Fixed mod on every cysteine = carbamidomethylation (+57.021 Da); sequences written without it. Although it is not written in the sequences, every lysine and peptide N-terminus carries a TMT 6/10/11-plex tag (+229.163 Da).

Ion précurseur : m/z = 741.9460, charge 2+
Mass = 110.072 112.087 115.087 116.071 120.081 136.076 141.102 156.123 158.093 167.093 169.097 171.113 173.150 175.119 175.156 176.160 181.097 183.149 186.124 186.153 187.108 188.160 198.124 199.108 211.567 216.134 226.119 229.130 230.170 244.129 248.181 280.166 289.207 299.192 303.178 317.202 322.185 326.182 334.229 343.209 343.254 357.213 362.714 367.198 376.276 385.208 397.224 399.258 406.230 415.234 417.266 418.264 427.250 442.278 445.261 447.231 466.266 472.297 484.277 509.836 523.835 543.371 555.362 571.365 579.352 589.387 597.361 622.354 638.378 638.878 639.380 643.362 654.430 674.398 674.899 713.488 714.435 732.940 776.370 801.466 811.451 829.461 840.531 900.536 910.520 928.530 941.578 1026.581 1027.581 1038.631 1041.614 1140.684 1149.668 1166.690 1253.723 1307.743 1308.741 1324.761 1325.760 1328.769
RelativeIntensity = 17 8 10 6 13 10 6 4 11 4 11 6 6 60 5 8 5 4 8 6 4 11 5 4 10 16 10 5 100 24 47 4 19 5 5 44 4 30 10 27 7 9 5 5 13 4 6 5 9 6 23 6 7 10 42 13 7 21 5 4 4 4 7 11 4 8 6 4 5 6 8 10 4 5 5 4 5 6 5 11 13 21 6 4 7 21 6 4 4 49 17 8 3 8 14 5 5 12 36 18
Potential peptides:
- SQPTVSVIVPAR (confidence 0.99)
Formula: C63[13C]4H116N17[15N]O19 | Monoisotopic mass: 1481.8769 Da | Error: +0.4 ppm | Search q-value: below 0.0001
Peak annotations: imm(R-17) at 112.087, y1-17 at 158.093, y1 at 175.119, y2-17 at 229.130, intact tag at 230.170, a1 at 289.207, b1 at 317.202, y3-17 at 326.182, y3 at 343.209, internal-PTVS at 385.208, internal-VSVI at 399.258, a2 at 417.266, b2-18 at 427.250, y4 at 442.278, b2 at 445.261, internal-PTVSV at 484.277, y5 at 555.362, internal-PTVSVI at 597.361, b4 at 643.362, y6 at 654.430, p-18^2 at 732.940, a6 at 801.466, b6-18 at 811.451, b6 at 829.461, y8 at 840.531, a7 at 900.536, b7-18 at 910.520, b7 at 928.530, y9 at 941.578, y10 at 1038.631, b8 at 1041.614, b9 at 1140.684, y11-17 at 1149.668, y11 at 1166.690

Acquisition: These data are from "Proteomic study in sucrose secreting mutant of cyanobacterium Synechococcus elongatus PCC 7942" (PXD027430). The origin of the sample is Synechococcus elongatus PCC 7942 = FACHB-805. Experimental condition: strain: PCC 7942. Enzyme: trypsin. For these measurements the instrument was Q Exactive HF.